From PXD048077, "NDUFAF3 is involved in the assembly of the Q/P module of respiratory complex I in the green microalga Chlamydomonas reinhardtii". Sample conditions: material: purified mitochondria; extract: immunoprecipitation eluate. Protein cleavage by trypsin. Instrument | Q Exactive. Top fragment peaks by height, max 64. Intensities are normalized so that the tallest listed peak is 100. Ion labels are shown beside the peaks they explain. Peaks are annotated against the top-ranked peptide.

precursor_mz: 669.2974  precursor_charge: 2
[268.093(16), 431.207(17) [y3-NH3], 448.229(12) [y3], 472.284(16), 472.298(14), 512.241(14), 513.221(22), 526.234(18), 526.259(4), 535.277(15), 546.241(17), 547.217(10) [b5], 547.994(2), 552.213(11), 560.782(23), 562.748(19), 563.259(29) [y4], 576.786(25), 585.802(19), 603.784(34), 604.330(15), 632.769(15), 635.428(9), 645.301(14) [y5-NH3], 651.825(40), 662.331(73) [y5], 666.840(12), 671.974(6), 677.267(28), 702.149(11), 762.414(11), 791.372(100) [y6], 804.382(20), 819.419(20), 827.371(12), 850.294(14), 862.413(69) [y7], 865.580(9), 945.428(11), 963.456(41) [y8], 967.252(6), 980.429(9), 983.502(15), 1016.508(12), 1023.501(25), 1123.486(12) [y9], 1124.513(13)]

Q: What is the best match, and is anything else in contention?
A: {"VDC[+57.0215]TAEVDLC[+57.0215]R": "99%"}